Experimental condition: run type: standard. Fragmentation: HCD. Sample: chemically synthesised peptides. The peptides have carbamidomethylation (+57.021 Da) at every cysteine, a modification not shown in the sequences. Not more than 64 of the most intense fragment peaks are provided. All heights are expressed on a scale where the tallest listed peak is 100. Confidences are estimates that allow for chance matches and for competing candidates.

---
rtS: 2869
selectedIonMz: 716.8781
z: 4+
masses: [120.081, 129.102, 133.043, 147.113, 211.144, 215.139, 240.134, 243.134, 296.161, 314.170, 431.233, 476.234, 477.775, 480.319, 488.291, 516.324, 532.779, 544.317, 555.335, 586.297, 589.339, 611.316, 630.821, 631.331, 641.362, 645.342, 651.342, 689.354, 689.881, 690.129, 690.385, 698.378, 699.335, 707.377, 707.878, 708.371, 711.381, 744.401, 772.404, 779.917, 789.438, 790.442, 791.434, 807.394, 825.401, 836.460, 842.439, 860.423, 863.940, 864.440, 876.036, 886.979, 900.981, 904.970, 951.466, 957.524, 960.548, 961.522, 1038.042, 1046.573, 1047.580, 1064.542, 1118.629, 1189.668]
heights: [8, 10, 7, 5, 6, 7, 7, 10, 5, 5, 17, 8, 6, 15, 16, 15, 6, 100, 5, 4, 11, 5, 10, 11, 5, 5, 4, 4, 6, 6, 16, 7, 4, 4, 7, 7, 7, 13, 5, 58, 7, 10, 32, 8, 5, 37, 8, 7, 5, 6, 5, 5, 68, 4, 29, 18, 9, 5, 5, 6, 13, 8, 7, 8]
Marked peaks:
  147.113 y(1)
  488.291 y(4)
  589.339 y(5)
  690.385 y(6)
  791.434 y(7)
  951.466 y(8)
  476.234 y(8)^2
  1064.542 y(9)
  532.779 y(9)^2
  689.354 y(12)^2
  744.401 b(13)^2
  779.917 b(14)^2
  836.460 b(15)^2
  900.981 b(16)^2
  957.524 b(17)^2
  129.102 y(1)-H2O
  240.134 b(2)-H2O
  211.144 int PL
  215.139 int IE-CO
  243.134 int IE
  296.161 int EAI-H2O
  314.170 int EAI
  120.081 imm F
  133.043 imm C(cam)
Leading candidate: KEPLPAVIFHEPEAIELCTTTPLMK
Match probability: 90%
PTMs: only the fixed ones
Precursor mass error: -1.1 ppm
Explained intensity: 51%
Cleavages seen: 10 of 24
Order not fixed by the main ion series: K1-E13, P22-M24